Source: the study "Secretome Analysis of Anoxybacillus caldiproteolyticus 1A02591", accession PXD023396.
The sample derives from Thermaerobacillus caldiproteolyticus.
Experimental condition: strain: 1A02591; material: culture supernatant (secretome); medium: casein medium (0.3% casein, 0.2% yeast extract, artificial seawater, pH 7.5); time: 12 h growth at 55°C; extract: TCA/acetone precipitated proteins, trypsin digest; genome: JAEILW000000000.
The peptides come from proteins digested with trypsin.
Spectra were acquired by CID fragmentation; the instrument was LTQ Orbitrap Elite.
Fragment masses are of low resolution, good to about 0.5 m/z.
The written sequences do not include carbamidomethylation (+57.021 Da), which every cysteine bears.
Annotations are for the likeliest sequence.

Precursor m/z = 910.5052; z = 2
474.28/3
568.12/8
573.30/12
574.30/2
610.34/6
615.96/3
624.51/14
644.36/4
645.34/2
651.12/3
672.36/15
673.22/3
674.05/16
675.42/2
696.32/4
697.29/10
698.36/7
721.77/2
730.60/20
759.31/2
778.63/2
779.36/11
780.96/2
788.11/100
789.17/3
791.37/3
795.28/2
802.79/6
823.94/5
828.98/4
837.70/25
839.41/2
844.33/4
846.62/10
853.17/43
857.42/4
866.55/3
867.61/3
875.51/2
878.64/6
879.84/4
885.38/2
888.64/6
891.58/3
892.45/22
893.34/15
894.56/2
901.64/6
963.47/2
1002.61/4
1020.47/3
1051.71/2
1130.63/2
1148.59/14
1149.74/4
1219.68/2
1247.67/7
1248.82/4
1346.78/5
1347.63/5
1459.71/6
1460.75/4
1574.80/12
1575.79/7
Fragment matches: 474.28 y4, 857.42 y9, 1148.59 y12 +PHG, 853.17 y17^2+, 672.36 b6, 963.47 b9 +PHG, 1020.47 b10 +G, 1346.78 b14, 674.05 b14^2+, 1459.71 b15 +L, 730.60 b15^2+, 1574.80 b16 +D, 788.11 b16^2+, 837.70 b17^2+ +V, 839.41 y9-18, 1130.63 y12-18, 1002.61 b10-18, 644.36 a6, 573.30 b5 or y5, 624.51 y13^2+ or b13^2+, 779.36 b16-17^2+ or b16-18^2+, 901.64 parent-18^2+, 673.22 b6 13C, 1149.74 y12 13C, 1347.63 b14 13C, 1460.75 b15 13C, 1575.79 b16 13C
Putative peptide: DTSLRVPHGGGGIVLDVK 99%
Theoretical neutral mass: 1818.9952 Da
Error: +0.4 ppm
Matched intensity: 67%
Bond coverage: 8 of 17
Measured neutral mass: 1818.996 Da